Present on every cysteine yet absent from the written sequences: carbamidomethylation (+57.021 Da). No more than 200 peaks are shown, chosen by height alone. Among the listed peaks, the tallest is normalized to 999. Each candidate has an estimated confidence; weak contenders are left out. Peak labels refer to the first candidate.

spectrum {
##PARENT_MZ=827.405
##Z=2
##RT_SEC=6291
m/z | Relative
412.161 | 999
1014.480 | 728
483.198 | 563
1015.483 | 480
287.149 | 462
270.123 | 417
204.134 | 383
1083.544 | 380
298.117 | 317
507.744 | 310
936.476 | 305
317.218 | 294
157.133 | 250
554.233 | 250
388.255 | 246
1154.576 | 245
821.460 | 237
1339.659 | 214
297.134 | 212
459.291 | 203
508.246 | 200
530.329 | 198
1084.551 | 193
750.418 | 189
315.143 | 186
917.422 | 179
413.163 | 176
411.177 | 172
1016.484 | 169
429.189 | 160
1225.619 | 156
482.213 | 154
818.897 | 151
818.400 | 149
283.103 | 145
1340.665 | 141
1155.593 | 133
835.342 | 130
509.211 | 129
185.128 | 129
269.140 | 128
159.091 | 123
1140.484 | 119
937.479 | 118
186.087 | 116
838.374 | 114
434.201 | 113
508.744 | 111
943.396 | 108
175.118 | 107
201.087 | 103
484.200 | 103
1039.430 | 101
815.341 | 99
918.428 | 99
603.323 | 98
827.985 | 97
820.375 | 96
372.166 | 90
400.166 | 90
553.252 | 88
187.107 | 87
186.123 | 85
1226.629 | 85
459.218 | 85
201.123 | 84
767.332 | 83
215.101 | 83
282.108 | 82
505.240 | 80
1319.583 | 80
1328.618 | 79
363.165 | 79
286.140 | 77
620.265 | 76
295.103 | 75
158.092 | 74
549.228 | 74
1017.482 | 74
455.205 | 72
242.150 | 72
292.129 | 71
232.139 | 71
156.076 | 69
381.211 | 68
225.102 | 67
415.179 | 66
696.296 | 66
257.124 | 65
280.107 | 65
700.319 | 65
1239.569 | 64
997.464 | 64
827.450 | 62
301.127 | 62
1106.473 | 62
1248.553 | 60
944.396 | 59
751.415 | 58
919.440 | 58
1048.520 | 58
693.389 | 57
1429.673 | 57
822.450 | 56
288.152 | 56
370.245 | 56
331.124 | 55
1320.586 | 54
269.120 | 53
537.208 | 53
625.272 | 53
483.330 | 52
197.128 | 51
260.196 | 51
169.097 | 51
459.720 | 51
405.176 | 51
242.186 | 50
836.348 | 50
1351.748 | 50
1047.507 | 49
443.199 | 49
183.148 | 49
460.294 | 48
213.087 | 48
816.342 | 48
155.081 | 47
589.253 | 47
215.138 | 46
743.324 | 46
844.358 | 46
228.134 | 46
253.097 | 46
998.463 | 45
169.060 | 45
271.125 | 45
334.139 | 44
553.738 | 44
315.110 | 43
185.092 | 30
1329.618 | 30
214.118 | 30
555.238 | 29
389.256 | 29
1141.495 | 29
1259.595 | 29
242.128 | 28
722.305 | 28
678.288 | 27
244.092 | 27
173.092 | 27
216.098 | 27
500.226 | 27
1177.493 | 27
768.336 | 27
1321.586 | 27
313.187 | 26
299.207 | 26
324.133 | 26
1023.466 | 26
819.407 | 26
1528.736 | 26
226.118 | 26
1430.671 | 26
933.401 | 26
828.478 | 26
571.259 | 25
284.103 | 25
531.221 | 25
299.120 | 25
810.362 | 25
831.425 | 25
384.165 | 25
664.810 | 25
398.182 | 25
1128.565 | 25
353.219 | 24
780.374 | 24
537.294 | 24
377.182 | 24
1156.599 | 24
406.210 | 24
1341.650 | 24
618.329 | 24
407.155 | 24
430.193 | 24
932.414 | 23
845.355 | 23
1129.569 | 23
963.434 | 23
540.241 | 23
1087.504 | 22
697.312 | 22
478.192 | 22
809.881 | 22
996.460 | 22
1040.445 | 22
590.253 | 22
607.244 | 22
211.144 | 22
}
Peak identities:
204.134	y2 +GK
317.218	y3 +L
388.255	y4 +A
459.291	y5 +A
530.329	y6 +A
693.389	y7 +Y
750.418	y8 +G
936.476	y10 +DA
1083.544	y11 +F
1154.576	y12 +A
1225.619	y13 +A
1339.659	y14 +N
315.143	b2 +QW
429.189	b3 +N
500.226	b4 +A
571.259	b5 +A
186.123	y2-18
187.107	y2-17
299.207	y3-18
297.134	b2-18
298.117	b2-17
411.177	b3-18
412.161	b3-17
482.213	b4-18
483.198	b4-17
553.252	b5-18
554.233	b5-17
700.319	b6-18
815.341	b7-18
943.396	b9-18
1106.473	b10-18
1177.493	b11-18
1319.583	b13-18
287.149	a2
818.400	p-18^2
157.133	int AL-28
158.092	int NA-28
185.128	int AL
186.087	int NA
214.118	int AAA
242.150	int ALG
244.092	int DAG
257.124	int NAA
292.129	int AGY
301.127	int WN
313.187	int AALG
334.139	int AFD
363.165	int AGYA
372.166	int WNA
377.182	int YAAA
405.176	int AAFD
407.155	int DAGY
159.091	imm. W
288.152	a2 M+1
299.120	b2-17 M+1
389.256	y4 M+1
413.163	b3-17 M+1
430.193	b3 M+1
460.294	y5 M+1
484.200	b4-17 M+1
555.238	b5-17 M+1
751.415	y8 M+1
816.342	b7-18 M+1
818.897	p-18^2 M+1
937.479	y10 M+1
944.396	b9-18 M+1
1084.551	y11 M+1
1226.629	y13 M+1
1320.586	b13-18 M+1
1321.586	b13-18 M+2
1340.665	y14 M+1
Match: QWNAAFDAGYAAALGK
Estimated confidence: 0.99
Alternatives: none close
Modifications: none
Chemical formula: C76H108N20O22
Monoisotopic mass: 1652.7947 Da
Explained intensity: 52%
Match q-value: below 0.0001
Protein's organism: Ruegeria pomeroyi
Observed mass: 1652.795 Da
Likely interfering peptide: LKQIPGNMPSLTAIPPGCPFSPR (3+, m/z 826.77): y1 175.118, b2 242.186, b3 370.245, b4 483.330, y5 603.323, y7 820.375, y8 917.422, y9 1014.480

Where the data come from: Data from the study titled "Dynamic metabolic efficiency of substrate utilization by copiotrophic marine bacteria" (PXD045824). The study's record names Alteromonas macleodii and Ruegeria pomeroyi DSS-3. The protease here was trypsin. The mass spectrometer was Orbitrap Fusion.